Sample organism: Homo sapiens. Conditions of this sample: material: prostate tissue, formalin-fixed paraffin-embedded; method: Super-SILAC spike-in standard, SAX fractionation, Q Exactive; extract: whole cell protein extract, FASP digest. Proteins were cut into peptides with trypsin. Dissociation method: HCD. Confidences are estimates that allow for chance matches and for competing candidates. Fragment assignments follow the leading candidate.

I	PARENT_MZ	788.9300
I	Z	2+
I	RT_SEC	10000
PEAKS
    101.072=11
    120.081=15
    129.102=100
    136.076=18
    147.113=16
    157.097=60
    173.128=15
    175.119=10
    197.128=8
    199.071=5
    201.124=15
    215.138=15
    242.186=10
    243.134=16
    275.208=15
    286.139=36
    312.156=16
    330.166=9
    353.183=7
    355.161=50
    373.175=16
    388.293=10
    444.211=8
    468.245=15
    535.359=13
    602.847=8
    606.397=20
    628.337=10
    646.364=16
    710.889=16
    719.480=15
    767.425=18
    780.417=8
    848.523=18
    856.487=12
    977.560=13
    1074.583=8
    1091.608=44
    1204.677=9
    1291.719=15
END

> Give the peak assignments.
147.113: y1 | 275.208: y2 | 388.293: y3 | 535.359: y4 | 606.397: y5 | 719.480: y6 | 848.523: y7 | 977.560: y8 | 1091.608: y9 | 602.847: y10^2 | 1291.719: y11 | 646.364: y11^2 | 710.889: y12^2 | 157.097: b1 | 286.139: b2 | 373.175: b3 | 1074.583: y9-NH3 | 355.161: b3-H2O | 468.245: b4-H2O | 129.102: a1 | 780.417: prec-NH3^2 | 173.128: internal-SL-CO | 201.124: internal-SL | 215.138: internal-EI-CO | 242.186: internal-LK | 243.134: internal-EI | 312.156: internal-ESL-H2O | 330.166: internal-ESL | 444.211: internal-ESLN | 120.081: immonium F

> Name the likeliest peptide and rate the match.
[+43.0058]-IESLNEEIAFLKK - 99%

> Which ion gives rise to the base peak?
The signal at m/z 129.102 is annotated a1: the first residue (I), charge 1+, minus CO.

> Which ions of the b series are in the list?
b1, b2 and b3.

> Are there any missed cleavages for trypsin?
Cleavage did not occur after K12; the total is 1.

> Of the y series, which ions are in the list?
y1, y2, y3, y4, y5, y6, y7, y8, y9, y10, y11 and y12.